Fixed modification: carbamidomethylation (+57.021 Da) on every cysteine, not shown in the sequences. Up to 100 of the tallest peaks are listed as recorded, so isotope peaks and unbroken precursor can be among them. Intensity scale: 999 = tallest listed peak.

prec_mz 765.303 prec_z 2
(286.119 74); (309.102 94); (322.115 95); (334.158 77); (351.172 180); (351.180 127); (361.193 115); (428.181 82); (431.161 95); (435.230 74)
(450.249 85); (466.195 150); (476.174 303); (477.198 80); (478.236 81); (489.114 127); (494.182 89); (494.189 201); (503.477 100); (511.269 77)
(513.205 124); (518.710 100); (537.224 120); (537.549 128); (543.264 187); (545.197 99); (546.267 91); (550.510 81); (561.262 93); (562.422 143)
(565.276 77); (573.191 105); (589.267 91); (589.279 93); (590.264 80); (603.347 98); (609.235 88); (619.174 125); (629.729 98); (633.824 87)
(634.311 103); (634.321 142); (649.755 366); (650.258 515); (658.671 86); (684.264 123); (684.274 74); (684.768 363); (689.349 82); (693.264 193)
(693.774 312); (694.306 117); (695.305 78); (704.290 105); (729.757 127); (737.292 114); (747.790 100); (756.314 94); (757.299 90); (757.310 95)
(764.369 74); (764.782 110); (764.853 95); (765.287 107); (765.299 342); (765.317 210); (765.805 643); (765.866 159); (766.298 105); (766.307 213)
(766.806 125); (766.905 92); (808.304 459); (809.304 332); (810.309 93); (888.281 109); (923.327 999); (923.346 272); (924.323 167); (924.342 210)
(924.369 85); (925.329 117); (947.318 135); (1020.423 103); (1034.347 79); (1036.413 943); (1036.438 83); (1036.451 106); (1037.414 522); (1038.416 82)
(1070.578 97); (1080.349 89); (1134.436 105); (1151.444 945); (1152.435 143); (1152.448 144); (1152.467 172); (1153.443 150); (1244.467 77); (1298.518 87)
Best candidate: GSSFDLDY[+79.9663]DFQR 0.99
Formula: C64H89N16O26P | Calculated monoisotopic mass: 1528.5872 Da | From protein: Isoform C1 of Heterogeneous nuclear ribonucleoproteins C1/C2 (HNRNPC, P07910-2) | Residues: 106-117 | Protein's organism: Homo sapiens | Measured neutral mass: 1528.591 Da | Cleavage: one end was not made by the enzyme
Fragment annotation:
| m/z | ion |
|---|---|
| 450.25 | y3 |
| 466.20 | a5 |
| 476.17 | b5-H2O |
| 494.19 | b5 |
| 518.71 | y7++ |
| 565.28 | y4 |
| 589.27 | b6-H2O |
| 649.76 | y9++ |
| 650.26 | y9++ M+1 |
| 684.26 | y10-H2O++ |
| 684.77 | y10-NH3++ |
| 693.26 | y10++ |
| 704.29 | b7-H2O |
| 765.30 | parent++ |
| 808.30 | y5 |
| 809.30 | y5 M+1 |
| 810.31 | y5 M+2 |
| 923.33 | y6 |
| 924.32 | y6 M+1 |
| 925.33 | y6 M+2 |
| 947.32 | b8-H2O |
| 1036.41 | y7 |
| 1037.41 | y7 M+1 |
| 1038.42 | y7 M+2 |
| 1080.35 | b9 |
| 1134.44 | y8-NH3 |
| 1151.44 | y8 |
| 1152.45 | y8 M+1 |
| 1153.44 | y8 M+2 |
| 1298.52 | y9 |

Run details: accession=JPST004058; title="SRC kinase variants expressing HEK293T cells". organism=Homo sapiens. Experimental condition: strain: HEK293T; material: cell lysate; extract: TiO2 phosphopeptide enrichment. The proteins underwent trypsin digestion.